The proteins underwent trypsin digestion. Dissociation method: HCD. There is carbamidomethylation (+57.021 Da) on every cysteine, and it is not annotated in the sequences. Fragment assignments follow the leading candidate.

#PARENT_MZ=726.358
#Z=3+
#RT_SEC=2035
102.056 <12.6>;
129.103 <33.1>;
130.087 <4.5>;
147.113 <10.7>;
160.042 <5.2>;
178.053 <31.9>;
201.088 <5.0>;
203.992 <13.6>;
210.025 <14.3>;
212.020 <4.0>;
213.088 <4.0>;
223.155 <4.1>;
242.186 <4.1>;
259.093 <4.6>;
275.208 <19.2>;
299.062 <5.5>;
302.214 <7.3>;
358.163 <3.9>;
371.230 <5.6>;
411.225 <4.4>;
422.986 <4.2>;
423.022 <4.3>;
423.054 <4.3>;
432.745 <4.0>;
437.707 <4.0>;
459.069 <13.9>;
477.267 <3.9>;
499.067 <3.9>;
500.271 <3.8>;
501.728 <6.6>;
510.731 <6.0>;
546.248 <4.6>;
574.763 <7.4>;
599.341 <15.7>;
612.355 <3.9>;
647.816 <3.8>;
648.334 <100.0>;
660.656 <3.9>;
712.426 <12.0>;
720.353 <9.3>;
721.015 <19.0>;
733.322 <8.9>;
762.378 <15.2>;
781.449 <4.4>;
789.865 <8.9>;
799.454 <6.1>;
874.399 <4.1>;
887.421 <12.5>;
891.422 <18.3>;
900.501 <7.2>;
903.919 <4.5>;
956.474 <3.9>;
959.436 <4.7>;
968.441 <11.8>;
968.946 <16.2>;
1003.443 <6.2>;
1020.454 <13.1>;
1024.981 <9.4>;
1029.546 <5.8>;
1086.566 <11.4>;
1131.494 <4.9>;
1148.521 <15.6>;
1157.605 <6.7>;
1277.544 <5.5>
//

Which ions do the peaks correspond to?
147.11 -> y1 +K, 275.21 -> y2 +K, 477.27 -> y4 +SD, 648.33 -> y6 +GN, 762.38 -> y7 +N, 891.42 -> y8 +E, 1020.45 -> y9 +E, 510.73 -> y9²⁺, 546.25 -> y10²⁺ +A, 1148.52 -> y11 +G, 574.76 -> y11²⁺, 1277.54 -> y12 +E, 733.32 -> y14²⁺ +ST, 789.87 -> y15²⁺ +L, 903.92 -> y17²⁺ +EV, 968.44 -> y18²⁺ +E, 1024.98 -> y19²⁺ +L, 242.19 -> b2 +KL, 371.23 -> b3 +E, 500.27 -> b4 +E, 599.34 -> b5 +V, 712.43 -> b6 +L, 799.45 -> b7 +S, 900.50 -> b8 +T, 1029.55 -> b9 +E, 1086.57 -> b10 +G, 1157.61 -> b11 +A, 129.10 -> y1-H2O, 130.09 -> y1-NH3, 874.40 -> y8-NH3, 1003.44 -> y9-NH3, 501.73 -> y9-H2O²⁺, 1131.49 -> y11-NH3, 959.44 -> y18-H2O²⁺, 781.45 -> b7-H2O, 720.35 -> prec-H2O³⁺, 201.09 -> internal AE, 259.09 -> internal EE, 358.16 -> internal EEV, 102.06 -> imm(E), 968.95 -> y18²⁺ M+1

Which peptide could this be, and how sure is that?
#1 KLEEVLSTEGAEENGNSDKK (high)